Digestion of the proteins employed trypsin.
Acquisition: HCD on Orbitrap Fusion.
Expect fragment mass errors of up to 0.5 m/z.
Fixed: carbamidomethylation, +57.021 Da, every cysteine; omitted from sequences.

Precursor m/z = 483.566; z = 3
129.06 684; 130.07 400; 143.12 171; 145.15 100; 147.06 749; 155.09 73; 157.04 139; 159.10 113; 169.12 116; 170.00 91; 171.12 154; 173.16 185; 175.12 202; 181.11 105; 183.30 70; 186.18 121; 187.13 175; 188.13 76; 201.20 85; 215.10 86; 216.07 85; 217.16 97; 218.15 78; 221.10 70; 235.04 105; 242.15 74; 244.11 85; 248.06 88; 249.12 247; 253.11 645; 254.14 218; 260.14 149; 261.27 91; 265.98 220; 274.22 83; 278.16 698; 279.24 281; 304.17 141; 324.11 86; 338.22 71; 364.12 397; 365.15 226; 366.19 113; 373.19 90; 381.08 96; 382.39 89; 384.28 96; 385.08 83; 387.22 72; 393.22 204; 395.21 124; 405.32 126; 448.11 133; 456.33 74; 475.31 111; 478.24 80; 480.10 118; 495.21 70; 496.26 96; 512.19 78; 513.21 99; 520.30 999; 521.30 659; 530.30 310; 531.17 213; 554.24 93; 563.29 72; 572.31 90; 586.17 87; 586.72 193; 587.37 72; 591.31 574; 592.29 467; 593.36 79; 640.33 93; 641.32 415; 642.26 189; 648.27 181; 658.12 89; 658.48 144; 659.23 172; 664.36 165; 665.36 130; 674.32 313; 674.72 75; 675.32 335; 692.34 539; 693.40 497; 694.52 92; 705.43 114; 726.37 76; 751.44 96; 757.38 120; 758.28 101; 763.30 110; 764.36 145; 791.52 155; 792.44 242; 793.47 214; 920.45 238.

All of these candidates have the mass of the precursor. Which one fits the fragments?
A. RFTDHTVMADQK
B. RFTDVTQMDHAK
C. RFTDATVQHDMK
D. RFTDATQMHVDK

Answer: C (RFTDATVQHDMK).

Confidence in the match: confident, 99%
Interpreted peaks:
m/z 147.06: y1
m/z 278.16: y2
m/z 393.22: y3
m/z 530.30: y4
m/z 757.38: y6
m/z 253.11: y6 3+
m/z 304.17: b2
m/z 405.32: b3
m/z 520.30: b4
m/z 591.31: b5
m/z 692.34: b6
m/z 260.14: y2-H2O
m/z 512.19: y4-H2O
m/z 513.21: y4-NH3
m/z 640.33: y5-H2O
m/z 641.32: y5-NH3
m/z 456.33: y8-H2O 2+
m/z 674.32: b6-H2O
m/z 563.29: a5
m/z 129.06: a1 or y1-H2O
m/z 642.26: y5-NH3 isotope